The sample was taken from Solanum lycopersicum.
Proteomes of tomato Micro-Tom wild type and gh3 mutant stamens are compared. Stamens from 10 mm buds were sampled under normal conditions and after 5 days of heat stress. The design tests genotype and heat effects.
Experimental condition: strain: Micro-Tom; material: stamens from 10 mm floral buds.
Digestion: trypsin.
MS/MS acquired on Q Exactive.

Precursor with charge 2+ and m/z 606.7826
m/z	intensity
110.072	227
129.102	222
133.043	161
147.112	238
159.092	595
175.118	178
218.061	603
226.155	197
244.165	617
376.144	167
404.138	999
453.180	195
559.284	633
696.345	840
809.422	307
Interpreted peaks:
- 147.112: y1
- 244.165: y2
- 559.284: y5
- 696.345: y6
- 809.422: y7
- 218.061: b2
- 404.138: b3
- 129.102: y1-H2O
- 226.155: y2-H2O
- 133.043: a1
- 376.144: a3
- 453.180: int HSNN
- 110.072: immonium H
- 159.092: immonium W
Best candidate: C(cam)GWIHSNNPK
Est. probability: 99%
Molecular formula: C52H77N17O15S
Calculated monoisotopic mass: 1211.5506 Da
Precursor error: +0.1 ppm
Matched intensity: 97%
Bonds covered: 6 of 9
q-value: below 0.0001
Source protein: Peptidase A1 domain-containing protein (LOC101259161, A0A3Q7HVV9)
Protein positions: 152-161
Organism: Solanum lycopersicum
Precursor neutral mass: 1211.551 Da
Order taken from the database: C1-G2, S6-N8